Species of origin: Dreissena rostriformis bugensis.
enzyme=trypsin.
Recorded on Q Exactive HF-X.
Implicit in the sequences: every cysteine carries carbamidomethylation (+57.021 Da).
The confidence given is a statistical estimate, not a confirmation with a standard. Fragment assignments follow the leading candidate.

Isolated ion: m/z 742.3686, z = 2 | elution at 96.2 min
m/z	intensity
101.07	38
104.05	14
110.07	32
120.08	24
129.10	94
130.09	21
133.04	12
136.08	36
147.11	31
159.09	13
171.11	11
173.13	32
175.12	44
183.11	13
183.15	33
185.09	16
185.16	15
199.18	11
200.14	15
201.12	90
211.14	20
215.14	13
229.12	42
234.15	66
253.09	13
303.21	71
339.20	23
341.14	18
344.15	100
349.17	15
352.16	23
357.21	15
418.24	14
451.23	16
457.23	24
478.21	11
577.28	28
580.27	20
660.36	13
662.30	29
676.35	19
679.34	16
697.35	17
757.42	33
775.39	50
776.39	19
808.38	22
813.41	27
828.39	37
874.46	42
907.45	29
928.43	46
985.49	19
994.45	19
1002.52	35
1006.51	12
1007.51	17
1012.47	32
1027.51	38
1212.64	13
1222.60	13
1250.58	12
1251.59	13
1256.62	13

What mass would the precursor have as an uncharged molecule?
In daltons, 1482.723, from (m/z − 1.00728) × 2.

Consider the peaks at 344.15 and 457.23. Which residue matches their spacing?
Gap: 113.08 | Match: leucine or isoleucine (L/I) | Residue mass: 113.08

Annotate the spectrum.
110.07 -> imm H, 129.10 -> y1-H2O, 130.09 -> y1-NH3, 147.11 -> y1, 201.12 -> a2, 229.12 -> b2, 234.15 -> y2, 344.15 -> b3, 349.17 -> y3, 352.16 -> internal VDH, 451.23 -> internal VDHV, 457.23 -> b4, 478.21 -> y4, 577.28 -> y5, 676.35 -> y6, 808.38 -> b7, 813.41 -> y7, 907.45 -> b8, 928.43 -> y8, 1006.51 -> b9, 1027.51 -> y9, 1250.58 -> b11, 1251.59 -> b11 M+1

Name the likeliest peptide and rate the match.
- DLDLVDHVVEDSK (prob. 99%)

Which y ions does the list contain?
y1, y2, y3, y4, y5, y6, y7, y8 and y9.

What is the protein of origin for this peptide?
Enoyl-CoA hydratase (DPMN_170293, A0A9D4DY32, Dreissena polymorpha), residues 174 to 186.

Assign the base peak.
What appears at m/z 344.15 is b3, namely the first 3 residues (DLD), charge 1+.

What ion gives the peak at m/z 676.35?
The annotation at m/z 676.35 is y6, which stands for the last 6 residues (VVEDSK), charge 1+.